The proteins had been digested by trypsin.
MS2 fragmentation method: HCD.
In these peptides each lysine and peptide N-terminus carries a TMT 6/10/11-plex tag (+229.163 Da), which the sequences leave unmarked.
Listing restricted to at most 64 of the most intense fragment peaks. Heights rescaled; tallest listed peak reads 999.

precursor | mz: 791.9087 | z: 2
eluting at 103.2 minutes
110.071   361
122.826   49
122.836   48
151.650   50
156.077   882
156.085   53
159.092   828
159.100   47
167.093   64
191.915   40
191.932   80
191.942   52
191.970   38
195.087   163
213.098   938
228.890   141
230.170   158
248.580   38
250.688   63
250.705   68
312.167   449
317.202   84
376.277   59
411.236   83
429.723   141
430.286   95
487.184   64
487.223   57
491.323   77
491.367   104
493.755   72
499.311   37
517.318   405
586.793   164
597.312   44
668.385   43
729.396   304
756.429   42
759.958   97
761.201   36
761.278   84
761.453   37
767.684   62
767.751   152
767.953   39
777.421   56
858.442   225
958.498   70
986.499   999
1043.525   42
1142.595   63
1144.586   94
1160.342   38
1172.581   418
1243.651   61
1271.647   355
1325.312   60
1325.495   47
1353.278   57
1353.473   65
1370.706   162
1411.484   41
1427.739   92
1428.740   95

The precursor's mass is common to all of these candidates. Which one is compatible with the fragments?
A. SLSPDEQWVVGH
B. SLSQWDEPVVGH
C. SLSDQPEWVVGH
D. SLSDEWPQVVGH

A fits best. b and y ion matches: 15 for A, 11 for B, 13 for C and 11 for D.

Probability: 99%
Fragment assignments:
  110.071 imm. H
  156.077 y1
  159.092 imm. W
  195.087 y2-H2O
  213.098 y2
  230.170 cleaved tag
  312.167 y3
  317.202 b1
  411.236 y4
  430.286 b2
  499.311 b3-H2O
  517.318 b3
  597.312 y5
  729.396 b5
  858.442 b6
  958.498 a7
  986.499 b7
  1144.586 a8
  1172.581 b8
  1243.651 a9
  1271.647 b9
  1370.706 b10
  1427.739 b11
  1428.740 b11 isotope